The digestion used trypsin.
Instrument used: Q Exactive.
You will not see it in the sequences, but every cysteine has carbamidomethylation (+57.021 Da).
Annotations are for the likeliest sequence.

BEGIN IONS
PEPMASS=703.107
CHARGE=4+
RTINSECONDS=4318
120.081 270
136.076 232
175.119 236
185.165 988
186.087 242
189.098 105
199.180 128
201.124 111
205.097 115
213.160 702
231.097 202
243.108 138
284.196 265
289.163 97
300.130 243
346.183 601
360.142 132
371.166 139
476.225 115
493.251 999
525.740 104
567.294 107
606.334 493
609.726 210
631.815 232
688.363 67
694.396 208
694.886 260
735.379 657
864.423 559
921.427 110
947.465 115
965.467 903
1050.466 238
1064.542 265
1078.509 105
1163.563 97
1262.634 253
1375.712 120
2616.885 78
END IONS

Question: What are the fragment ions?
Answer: 175.119 is y1, 289.163 is y2, 346.183 is y3, 493.251 is y4, 606.334 is y5, 735.379 is y6, 864.423 is y7, 965.467 is y8, 1064.542 is y9, 213.160 is b2, 284.196 is b3, 567.294 is b12^2+, 1262.634 is b13, 631.815 is b13^2+, 1375.712 is b14, 688.363 is b14^2+, 476.225 is y4-NH3, 947.465 is y8-H2O, 185.165 is a2, 186.087 is int. AN, 201.124 is int. VT, 205.097 is int. FG, 231.097 is int. TE, 243.108 is int. NAG, 300.130 is int. GGGQ, 360.142 is int. TEE, 120.081 is F immonium

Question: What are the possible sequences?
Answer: IVAAAANAGHWAELAGGGQVTEEIFGNR
Match probability: 99%

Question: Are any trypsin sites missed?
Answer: No site was missed.

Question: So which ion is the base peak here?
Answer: m/z 493.251, ion y4, the last 4 residues (FGNR), charge 1+.